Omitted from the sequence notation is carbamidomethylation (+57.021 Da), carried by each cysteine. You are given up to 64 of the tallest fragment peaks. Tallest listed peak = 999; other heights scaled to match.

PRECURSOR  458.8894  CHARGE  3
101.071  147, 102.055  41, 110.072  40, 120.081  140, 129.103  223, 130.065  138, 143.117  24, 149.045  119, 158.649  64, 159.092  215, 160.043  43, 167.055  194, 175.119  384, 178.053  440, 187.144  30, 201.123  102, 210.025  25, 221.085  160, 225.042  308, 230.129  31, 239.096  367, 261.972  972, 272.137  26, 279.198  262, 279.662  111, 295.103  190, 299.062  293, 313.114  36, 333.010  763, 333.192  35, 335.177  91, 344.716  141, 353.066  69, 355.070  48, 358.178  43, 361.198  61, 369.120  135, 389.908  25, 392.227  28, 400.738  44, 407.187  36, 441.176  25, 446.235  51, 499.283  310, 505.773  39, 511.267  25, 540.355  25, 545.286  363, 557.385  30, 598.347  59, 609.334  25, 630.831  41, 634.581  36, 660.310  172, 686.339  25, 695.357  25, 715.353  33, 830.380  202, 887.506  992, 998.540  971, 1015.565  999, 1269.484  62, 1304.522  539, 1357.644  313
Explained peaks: 175.12 is y1, 361.20 is y2, 545.29 is y4, 660.31 is y5, 272.14 is b2, 715.35 is b5, 358.18 is b5^2+, 830.38 is b6, 102.06 is Imm-E, 159.09 is Imm-W
Suggested sequence: DRKWEDSPWR
Reliability: 0.90
Mods: none
Precursor mass error: -0.9 ppm
Intensity explained: 13%
Backbone bonds with an ion: 5 of 9
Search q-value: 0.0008
Source protein: Uncharacterized tRNA/rRNA methyltransferase YfiF (yfiF, P0AGJ6)
Protein's organism: Escherichia coli
Observed mass: 1373.646 Da
Residues whose order the peaks leave open: D1-R2, K3-E5, S7-P8

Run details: Source organism: Escherichia coli. Proteins were subjected to digestion with trypsin. The data come from Q Exactive Plus. Note that fragments of known charge are reported as if singly charged.